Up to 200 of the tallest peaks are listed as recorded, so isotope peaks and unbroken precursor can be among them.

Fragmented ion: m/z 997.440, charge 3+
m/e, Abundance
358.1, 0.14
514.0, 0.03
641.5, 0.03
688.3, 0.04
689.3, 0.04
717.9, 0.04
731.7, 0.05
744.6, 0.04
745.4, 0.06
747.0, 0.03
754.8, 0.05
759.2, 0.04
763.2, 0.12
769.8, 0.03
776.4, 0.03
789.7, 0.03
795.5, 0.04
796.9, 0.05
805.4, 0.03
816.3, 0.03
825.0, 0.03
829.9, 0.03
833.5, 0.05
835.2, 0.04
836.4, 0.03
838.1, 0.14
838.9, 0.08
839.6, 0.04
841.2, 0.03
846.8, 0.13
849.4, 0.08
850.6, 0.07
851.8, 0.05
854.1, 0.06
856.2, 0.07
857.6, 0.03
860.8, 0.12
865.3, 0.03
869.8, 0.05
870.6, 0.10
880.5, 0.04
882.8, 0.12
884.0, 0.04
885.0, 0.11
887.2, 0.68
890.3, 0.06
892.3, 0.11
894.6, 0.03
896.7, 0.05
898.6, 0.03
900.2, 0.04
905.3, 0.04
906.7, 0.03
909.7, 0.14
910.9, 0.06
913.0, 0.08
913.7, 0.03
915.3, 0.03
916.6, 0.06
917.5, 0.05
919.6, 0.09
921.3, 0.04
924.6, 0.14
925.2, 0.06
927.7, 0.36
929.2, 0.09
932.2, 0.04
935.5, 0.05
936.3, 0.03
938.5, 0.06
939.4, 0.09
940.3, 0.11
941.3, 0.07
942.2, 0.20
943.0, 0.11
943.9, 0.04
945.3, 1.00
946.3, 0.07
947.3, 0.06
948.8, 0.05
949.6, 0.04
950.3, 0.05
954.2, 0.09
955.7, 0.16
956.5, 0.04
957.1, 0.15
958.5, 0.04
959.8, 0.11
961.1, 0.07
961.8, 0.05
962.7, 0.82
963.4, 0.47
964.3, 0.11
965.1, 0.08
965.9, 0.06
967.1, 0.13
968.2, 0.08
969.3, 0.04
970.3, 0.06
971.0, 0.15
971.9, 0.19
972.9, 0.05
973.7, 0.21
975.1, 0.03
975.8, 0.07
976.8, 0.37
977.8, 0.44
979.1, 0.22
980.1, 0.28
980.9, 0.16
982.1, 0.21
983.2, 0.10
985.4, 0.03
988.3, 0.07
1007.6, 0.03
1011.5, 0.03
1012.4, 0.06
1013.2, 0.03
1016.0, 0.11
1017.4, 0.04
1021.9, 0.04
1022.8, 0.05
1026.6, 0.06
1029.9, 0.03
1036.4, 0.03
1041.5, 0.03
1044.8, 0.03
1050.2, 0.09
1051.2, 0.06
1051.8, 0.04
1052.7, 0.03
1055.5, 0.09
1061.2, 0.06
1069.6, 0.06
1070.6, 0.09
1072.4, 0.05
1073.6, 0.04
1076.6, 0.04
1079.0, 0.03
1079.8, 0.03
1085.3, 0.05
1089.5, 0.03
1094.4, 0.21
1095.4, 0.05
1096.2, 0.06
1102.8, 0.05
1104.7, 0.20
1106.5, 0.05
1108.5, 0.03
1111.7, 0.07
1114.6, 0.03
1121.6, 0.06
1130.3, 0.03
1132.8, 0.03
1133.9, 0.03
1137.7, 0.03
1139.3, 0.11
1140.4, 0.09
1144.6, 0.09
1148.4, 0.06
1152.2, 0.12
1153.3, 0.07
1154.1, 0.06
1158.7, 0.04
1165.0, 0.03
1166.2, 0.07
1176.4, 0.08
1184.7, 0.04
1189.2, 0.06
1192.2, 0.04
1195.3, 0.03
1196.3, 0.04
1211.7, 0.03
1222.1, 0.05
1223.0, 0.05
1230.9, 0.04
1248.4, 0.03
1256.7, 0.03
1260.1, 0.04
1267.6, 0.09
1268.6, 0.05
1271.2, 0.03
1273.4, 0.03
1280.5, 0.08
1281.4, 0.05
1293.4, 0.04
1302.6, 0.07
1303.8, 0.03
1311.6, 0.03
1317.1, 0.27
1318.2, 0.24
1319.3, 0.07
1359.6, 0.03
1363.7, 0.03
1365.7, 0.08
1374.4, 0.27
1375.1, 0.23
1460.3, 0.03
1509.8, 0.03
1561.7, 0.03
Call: (+57.02)-ADQC(+57.02)YEDVRVSQTTWDSGFC(+57.02)AVNPK
How sure: tentative
Other possibilities: AD(+57.02)QC(+57.02)YEDVRVSQTTWDSGFC(+57.02)AVNPK (doubtful); ADQC(+57.02)YED(+57.02)VRVSQTTWDSGFC(+57.02)AVNPK (doubtful)
The peaks do not settle the modification site.
Precursor neutral mass: 2989.298 Da
Fragment assignments under the best match:
- y3, 358.1
- y6, 688.3
- b14-H2O(2+), 846.8
- y15(2+), 849.4
- y8, 892.3
- b7, 939.4
- y17(2+), 976.8
- y9, 979.1
- b17(2+), 1050.2
- y10, 1094.4
- y10+i, 1095.4
- b19(2+), 1152.2
- b9-H2O, 1176.4
- b21(2+), 1267.6
- y11, 1280.5
- y11+i, 1281.4
- b10, 1293.4
- b22(2+), 1317.1
- y23(2+) or b23(2+), 1374.4

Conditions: Proteolysis was carried out with trypsin. Acquired with CID fragmentation. Fragment tolerance: 0.5 m/z.